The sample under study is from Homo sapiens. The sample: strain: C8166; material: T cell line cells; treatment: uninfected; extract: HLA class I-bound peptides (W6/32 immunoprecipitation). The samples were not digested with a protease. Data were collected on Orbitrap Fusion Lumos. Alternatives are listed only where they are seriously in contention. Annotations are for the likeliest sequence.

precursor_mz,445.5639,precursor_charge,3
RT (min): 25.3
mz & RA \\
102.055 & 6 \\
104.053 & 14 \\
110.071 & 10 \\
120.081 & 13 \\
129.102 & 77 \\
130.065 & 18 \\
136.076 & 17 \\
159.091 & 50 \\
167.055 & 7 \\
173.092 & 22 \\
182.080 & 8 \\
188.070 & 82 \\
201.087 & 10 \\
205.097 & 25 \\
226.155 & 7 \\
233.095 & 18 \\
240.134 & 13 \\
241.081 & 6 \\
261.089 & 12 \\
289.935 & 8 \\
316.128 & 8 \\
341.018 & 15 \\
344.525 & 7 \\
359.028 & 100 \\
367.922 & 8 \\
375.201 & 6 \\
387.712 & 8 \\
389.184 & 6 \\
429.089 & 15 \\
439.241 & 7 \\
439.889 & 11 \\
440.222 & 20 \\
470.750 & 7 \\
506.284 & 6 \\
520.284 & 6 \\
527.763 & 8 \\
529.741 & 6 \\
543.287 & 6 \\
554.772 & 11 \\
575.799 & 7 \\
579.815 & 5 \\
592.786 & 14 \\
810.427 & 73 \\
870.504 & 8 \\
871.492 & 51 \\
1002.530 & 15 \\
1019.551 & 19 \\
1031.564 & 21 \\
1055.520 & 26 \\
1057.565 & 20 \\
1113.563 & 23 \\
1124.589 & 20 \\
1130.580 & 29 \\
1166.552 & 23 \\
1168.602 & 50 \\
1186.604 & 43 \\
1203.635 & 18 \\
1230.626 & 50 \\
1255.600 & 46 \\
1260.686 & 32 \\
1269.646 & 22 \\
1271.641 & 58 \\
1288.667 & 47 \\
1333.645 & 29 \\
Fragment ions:
- 205.097: y1
- 1203.635: y9
- 261.089: b2
- 389.184: b3
- 387.712: b6++
- 1002.530: b8
- 1130.580: b9
- 316.128: y2-NH3
- 1057.565: y8-NH3
- 1186.604: y9-NH3
- 1113.563: b9-NH3
- 233.095: a2
- 439.889: precursor-NH3+++
- 102.055: immonium E
- 104.053: immonium M
- 159.091: immonium W
Candidates:
1. MEKEKKVEQW	0.99
Formula: C59H95N15O18S | Calculated monoisotopic mass: 1333.6700 Da | Precursor mass error: -0.1 ppm | Matched intensity: 21%